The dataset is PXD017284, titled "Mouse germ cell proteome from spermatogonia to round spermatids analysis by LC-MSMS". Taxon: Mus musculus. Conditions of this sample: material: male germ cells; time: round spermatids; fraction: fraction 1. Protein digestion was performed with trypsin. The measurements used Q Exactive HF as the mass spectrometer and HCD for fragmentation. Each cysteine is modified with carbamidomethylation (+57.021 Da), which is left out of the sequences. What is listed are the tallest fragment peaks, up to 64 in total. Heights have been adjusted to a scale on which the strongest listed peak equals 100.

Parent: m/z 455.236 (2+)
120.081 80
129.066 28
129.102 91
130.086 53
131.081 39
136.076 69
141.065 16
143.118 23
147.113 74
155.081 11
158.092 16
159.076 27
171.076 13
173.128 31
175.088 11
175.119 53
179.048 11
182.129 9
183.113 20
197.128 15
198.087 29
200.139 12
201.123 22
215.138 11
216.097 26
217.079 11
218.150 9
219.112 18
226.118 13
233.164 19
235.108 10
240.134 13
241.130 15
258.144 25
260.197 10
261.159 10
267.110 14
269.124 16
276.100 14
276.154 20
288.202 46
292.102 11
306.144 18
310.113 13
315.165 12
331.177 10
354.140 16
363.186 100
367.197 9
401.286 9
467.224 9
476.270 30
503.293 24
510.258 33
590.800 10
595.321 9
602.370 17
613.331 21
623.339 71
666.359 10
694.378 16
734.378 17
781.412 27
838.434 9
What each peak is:
147.113,y1
276.154,y2
363.186,y3
476.270,y4
623.339,y5
694.378,y6
781.412,y7
129.066,b2
216.097,b3
129.102,y1-H2O
130.086,y1-NH3
258.144,y2-H2O
198.087,b3-H2O
269.124,b4-H2O
306.144,int SAF
120.081,imm(F)
Sequence: GASAFISEK (prob. 98%)
Cleavages seen: 7 of 8 | Neutral mass: 908.457 Da | Order not fixed by the main ion series: G1-A2